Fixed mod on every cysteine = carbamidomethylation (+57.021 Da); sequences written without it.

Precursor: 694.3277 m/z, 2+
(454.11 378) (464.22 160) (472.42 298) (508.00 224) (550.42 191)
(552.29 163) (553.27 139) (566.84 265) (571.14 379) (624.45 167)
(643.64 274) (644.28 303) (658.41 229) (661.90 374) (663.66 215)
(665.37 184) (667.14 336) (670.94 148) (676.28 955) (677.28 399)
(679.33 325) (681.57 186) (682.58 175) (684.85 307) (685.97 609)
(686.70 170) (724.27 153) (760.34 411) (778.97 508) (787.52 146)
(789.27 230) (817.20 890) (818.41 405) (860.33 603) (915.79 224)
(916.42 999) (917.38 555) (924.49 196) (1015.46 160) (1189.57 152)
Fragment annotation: y6 (760.34); y7 (817.20); y8 (916.42); y9 (1015.46); y11 (1189.57); y12++ (644.28); b5 (472.42); b6 (571.14); b5-H2O (454.11); b9-H2O (860.33); y8 M+1 (917.38)
Peptide call: TPSSVVGSYGYDR
Estimated confidence: confident, 99%
Runners-up: n/a
Modifications: none | Chemical formula: C60H90N16O22 | Error: -0.5 ppm | Matched intensity: 39% | Backbone bonds with an ion: 6 of 12 | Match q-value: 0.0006 | Source protein: Uncharacterized protein (KP509_19G048000, A0A8T2SKE0) | Residues: 96-108 | Organism: Ceratopteris richardii

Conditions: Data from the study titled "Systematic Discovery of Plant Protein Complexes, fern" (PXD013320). The sample originates from Ceratopteris richardii. The sample: run type: fraction series; material: frond extract; extract: native extract, size exclusion chromatography. The digestion used trypsin. Data were collected on Orbitrap Fusion. Fragment tolerance: 0.5 m/z.